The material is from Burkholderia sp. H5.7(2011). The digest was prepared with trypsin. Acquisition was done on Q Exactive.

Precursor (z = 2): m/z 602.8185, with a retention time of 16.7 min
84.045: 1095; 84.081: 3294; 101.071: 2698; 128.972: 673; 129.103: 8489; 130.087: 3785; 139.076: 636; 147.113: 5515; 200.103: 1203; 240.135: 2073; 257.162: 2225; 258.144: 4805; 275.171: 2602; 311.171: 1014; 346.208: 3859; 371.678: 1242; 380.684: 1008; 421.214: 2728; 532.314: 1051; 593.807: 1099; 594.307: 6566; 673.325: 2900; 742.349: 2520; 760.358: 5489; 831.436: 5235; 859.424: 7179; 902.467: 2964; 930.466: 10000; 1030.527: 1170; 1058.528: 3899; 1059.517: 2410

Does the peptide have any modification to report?
No modifications to list.

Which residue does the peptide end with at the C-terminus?
K, that is, lysine.

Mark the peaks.
147.11	y1
275.17	y2
346.21	y3
532.31	y5
673.33	b6
760.36	b7
380.68	b7++
859.42	b8
930.47	b9
1058.53	b10
129.10	y1-H2O
130.09	y1-NH3
257.16	y2-H2O
258.14	y2-NH3
1030.53	y10-H2O
742.35	b7-H2O
371.68	b7-H2O++
421.21	b8-H2O++
831.44	a8
902.47	a9
593.81	prec-H2O++
594.31	prec-NH3++
200.10	internal AQ
84.05	Imm-E-H2O
84.08	Imm-K-NH3
101.07	Imm-Q

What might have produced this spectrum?
RNTTAESVAQK
How sure: very high

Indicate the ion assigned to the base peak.
At m/z 930.466 the ion is b9, which denotes the first 9 residues (RNTTAESVA), charge 1+.

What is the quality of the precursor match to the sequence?
The error is +1.4 ppm, given a calculated m/z of 602.8177.

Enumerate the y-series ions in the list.
y1, y2, y3 and y5.